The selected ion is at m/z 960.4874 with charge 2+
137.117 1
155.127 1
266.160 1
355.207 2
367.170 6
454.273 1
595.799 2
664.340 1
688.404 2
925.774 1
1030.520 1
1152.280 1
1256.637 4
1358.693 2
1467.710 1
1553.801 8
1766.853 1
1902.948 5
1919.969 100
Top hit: K(+8)DDPVTNLNNAFEVAEK(+8) (prob. 90%)
Modifications: a heavy SILAC label on K1 and a heavy SILAC label on K17
Theoretical neutral mass: 1918.9607 Da
Mass error: -0.2 ppm
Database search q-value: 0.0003
Source protein: Alpha-actinin-4 (ACTN4, O43707)
Taxon: Homo sapiens
Annotated peaks:
mz,ion
137.12,y1-H2O+
155.13,y1+
266.16,y2-H2O+
355.21,y3+
367.17,b3+
454.27,y4+
595.80,b11++
664.34,b6+
1256.64,y11+
1553.80,y14+
1919.97,p+

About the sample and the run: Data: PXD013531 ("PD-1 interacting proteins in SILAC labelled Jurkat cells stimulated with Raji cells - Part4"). Taxonomy: Homo sapiens. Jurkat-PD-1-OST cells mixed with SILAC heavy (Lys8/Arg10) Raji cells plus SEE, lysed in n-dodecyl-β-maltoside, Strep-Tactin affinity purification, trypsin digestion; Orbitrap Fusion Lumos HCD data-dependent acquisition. Recorded for this sample: strain: Jurkat T cells with heavy-labelled Raji B cells; material: PD-1-OST affinity-purified complexes from cell lysate; extract: Strep-Tactin affinity purification. Protease used: trypsin. Source instrument: Orbitrap Fusion Lumos. Where isotope peaks gave a fragment's charge, it was converted to its singly charged m/z.